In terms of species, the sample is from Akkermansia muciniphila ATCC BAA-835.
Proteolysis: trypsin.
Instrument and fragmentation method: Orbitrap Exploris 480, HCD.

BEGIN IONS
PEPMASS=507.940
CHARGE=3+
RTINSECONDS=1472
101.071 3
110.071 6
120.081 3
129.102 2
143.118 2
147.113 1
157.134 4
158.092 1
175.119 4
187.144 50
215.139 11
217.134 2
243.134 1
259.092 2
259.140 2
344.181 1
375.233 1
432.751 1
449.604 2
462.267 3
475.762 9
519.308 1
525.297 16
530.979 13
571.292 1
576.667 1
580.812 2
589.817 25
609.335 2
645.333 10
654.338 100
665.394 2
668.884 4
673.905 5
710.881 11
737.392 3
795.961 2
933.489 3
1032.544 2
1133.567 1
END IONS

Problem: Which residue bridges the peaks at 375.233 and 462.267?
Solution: A residue mass of 87.032, that of serine (S), matches the observed gap of 87.034.

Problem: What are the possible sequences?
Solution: TLEEVGRQFSVTR (very strong, 99%)

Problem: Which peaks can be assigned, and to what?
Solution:
175.119	y1
375.233	y3
462.267	y4
609.335	y5
737.392	y6
475.762	y8++
525.297	y9++
589.817	y10++
654.338	y11++
710.881	y12++
215.139	b2
344.181	b3
158.092	y1-NH3
259.140	y2-NH3
933.489	y8-NH3
580.812	y10-H2O++
645.333	y11-H2O++
187.144	a2
243.134	LE internal
259.092	EE internal
101.071	imm Q
120.081	imm F

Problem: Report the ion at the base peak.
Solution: The ion at m/z 654.338 is y11++, corresponding to the last 11 residues (EEVGRQFSVTR), charge 2+.

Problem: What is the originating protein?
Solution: RNA polymerase sigma factor SigA (sigA, B2UM02), residues 644 to 656.

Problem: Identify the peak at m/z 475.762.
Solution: The peak at m/z 475.762 belongs to y8++, i.e. the last 8 residues (GRQFSVTR), charge 2+.

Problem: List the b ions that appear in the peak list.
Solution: b2 and b3.